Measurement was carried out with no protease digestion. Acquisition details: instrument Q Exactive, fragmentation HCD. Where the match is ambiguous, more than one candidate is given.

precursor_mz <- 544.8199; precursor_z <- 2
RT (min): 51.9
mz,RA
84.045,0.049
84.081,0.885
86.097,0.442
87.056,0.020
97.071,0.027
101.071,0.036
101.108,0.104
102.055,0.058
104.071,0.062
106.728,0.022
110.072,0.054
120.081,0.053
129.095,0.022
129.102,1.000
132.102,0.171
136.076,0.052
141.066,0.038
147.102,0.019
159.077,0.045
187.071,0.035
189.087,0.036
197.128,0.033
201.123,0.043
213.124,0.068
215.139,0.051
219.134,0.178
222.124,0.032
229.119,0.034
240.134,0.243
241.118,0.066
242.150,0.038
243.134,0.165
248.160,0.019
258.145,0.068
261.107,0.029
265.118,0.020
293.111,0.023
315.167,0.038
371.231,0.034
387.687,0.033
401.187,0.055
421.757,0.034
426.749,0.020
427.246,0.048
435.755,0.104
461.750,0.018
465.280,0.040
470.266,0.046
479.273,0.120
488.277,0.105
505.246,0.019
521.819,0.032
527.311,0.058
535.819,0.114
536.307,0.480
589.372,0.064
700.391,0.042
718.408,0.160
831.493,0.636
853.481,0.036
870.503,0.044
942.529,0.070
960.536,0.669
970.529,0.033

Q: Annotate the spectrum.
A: y1+ at 132.102; y2+ at 219.134; y5+ at 589.372; y6+ at 718.408; y7+ at 831.493; y8+ at 960.536; b2+ at 258.145; b3+ at 371.231; b7+ at 870.503; b7++ at 435.755; b8++ at 479.273; y2-H2O+ at 201.123; y6-H2O+ at 700.391; y8-H2O+ at 942.529; b2-H2O+ at 240.134; b2-NH3+ at 241.118; b7-NH3+ at 853.481; b7-H2O++ at 426.749; b7-NH3++ at 427.246; b8-H2O++ at 470.266; a1+ at 101.108; precursor-NH3++ at 536.307; internal TS at 189.087; internal LT-H2O at 197.128; internal LT at 215.139; internal EL at 243.134; immonium E-H2O at 84.045; immonium K-NH3 at 84.081; immonium L/I at 86.097; immonium E at 102.055

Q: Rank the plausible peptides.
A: KELERLTSL (prob. 0.99)

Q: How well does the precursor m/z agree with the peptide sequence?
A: m/z calculated: 544.8191. Resulting error: +1.4 ppm.